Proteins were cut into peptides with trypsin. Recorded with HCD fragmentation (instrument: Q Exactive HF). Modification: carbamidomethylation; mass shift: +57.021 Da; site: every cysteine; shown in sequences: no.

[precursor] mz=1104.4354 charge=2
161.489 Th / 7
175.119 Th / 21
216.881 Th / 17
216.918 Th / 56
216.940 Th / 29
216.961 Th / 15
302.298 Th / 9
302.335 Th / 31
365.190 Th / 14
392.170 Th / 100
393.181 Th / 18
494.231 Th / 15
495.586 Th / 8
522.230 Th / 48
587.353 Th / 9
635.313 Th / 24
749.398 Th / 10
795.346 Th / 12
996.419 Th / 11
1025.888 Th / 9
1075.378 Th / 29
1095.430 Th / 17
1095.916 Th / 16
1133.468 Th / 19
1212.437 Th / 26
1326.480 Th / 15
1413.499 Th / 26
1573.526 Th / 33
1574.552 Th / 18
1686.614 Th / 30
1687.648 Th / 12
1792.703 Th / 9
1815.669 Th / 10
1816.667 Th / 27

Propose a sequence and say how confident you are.
TGPHEICSNHGTCSYDGCR
Conf.: near certain

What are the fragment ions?
175.119 → y1
392.170 → y3
1075.378 → y9
1212.437 → y10
1326.480 → y11
1413.499 → y12
1573.526 → y13
1686.614 → y14
1815.669 → y15
393.181 → b4
522.230 → b5
635.313 → b6
795.346 → b7
996.419 → b9
1133.468 → b10
1816.667 → b16
365.190 → a4
494.231 → a5
1095.430 → p-18^2
1095.916 → p-17^2

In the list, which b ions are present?
b4, b5, b6, b7, b9, b10 and b16.

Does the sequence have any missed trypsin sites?
No.

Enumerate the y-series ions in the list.
y1, y3, y9, y10, y11, y12, y13, y14 and y15.